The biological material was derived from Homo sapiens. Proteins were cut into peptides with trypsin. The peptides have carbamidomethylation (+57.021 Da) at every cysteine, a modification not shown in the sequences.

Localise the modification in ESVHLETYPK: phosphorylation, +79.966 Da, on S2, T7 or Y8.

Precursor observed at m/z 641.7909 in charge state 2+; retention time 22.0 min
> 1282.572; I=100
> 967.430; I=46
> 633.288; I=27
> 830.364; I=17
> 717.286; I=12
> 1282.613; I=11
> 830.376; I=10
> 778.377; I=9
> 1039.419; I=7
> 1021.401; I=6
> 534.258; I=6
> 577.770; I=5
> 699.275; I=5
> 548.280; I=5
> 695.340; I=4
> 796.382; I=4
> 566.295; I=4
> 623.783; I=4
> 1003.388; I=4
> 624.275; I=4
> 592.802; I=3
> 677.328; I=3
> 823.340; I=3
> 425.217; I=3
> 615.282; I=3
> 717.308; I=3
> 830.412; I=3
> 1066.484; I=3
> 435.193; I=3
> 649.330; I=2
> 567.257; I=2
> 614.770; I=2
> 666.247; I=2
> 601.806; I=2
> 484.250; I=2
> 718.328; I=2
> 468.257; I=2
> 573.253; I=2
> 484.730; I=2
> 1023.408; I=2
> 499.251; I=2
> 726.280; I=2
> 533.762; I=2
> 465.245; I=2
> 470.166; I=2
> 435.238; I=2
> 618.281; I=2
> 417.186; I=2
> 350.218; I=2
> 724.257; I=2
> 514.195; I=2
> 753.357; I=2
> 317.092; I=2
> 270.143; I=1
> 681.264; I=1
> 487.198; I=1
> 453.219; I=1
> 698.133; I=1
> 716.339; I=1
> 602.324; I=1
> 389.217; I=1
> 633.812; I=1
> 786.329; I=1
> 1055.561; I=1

ESVHLETY(ph)PK, with Y8 as the site. Evidence: y(3) at 487.198 and b(7) at 796.382. Fits Y8. Does not fit T7. The signal assigned to y(5) at 717.286, y(6) at 830.364 and y(7) at 967.430 is compatible with Y8 and not with S2.

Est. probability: 0.99
Ion assignments: 487.198 y(3) +Y(ph)PK, 717.286 y(5) +ET, 830.364 y(6) +L, 967.430 y(7) +H, 1066.484 y(8) +V, 533.762 y(8)++, 566.295 b(5), 695.340 b(6) +E, 796.382 b(7) +T, 1039.419 b(8) +Y(ph), 470.166 y(3)-NH3, 699.275 y(5)-H2O, 435.193 b(4)-H2O, 548.280 b(5)-H2O, 677.328 b(6)-H2O, 778.377 b(7)-H2O, 1021.401 b(8)-H2O, 592.802 prec-H3PO4++, 633.288 prec-NH3++, 1282.572 prec, 350.218 internal-VHL